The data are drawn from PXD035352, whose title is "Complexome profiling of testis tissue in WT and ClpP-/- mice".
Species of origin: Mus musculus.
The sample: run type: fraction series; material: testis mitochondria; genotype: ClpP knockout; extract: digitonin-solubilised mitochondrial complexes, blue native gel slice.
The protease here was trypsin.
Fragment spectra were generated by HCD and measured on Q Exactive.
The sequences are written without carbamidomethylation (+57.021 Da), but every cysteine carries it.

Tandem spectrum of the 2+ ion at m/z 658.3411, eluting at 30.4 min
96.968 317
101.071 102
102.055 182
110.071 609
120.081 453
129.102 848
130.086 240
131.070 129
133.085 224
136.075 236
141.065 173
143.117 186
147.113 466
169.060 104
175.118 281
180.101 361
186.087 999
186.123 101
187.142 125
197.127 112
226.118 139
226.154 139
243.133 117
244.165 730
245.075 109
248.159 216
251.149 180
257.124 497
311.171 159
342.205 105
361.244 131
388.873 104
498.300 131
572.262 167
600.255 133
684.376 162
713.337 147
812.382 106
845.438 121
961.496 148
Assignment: ANAVFEWHITK [99%]
Modifications: none
Elemental formula: C62H90N16O16
Precursor mass error: -3.4 ppm
Bonds covered: 7 of 10
Taxon: Mus musculus
Precursor neutral mass: 1314.668 Da
What each peak is:
m/z 147.113: y1+
m/z 248.159: y2+
m/z 361.244: y3+
m/z 498.300: y4+
m/z 684.376: y5+
m/z 186.087: b2+
m/z 257.124: b3+
m/z 129.102: y1-H2O+
m/z 130.086: y1-NH3+
m/z 169.060: b2-NH3+
m/z 251.149: internal HI
m/z 600.255: internal FEWH
m/z 102.055: imm E
m/z 110.071: imm H
m/z 120.081: imm F